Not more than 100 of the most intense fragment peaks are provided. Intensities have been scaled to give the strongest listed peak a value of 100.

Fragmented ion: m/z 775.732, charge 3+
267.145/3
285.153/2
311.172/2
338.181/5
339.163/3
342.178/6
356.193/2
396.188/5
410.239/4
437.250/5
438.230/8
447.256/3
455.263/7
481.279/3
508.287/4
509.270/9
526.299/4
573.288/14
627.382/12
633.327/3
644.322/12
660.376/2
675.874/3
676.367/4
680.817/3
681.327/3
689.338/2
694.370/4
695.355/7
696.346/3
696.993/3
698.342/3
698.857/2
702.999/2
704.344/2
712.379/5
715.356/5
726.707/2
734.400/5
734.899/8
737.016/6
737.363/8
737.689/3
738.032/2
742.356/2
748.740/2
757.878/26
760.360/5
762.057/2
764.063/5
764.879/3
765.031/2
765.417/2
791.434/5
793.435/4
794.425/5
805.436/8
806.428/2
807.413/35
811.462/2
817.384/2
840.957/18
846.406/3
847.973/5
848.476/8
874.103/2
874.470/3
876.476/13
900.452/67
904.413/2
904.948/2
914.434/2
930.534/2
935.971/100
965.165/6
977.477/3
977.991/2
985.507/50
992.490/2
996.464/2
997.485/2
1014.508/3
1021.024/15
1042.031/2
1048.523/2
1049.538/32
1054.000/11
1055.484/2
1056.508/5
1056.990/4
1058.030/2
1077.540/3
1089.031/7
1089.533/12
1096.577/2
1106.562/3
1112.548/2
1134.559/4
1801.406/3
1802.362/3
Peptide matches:
1. INGAVAWVPENSLLDNMEKPK | 90%
Modified residues: none; Calculated monoisotopic mass: 2324.1835 Da; Cleavages seen: 8 of 20; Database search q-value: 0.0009; Order not shown by the fragments: P9-K21
Ions assigned: 267.15 [b3-H2O], 285.15 [b3], 338.18 [b4-H2O], 339.16 [b4-NH3], 342.18 [NGAV internal], 356.19 [b4], 437.25 [b5-H2O], 438.23 [b5-NH3], 455.26 [b5], 508.29 [b6-H2O], 509.27 [b6-NH3], 526.30 [b6], 694.37 [b7-H2O], 695.36 [b7-NH3], 712.38 [b7], 757.88 [y13^2], 793.44 [b8-H2O], 794.43 [b8-NH3], 807.41 [y14^2], 900.45 [y15^2], 935.97 [y16^2], 985.51 [y17^2], 1021.02 [y18^2], 1049.54 [y19^2], 1106.56 [y20^2], 1134.56 [b11-NH3]

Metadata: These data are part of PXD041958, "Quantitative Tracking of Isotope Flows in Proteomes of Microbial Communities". Protease used: trypsin. Which instrument and fragmentation? LTQ Orbitrap Velos and CID.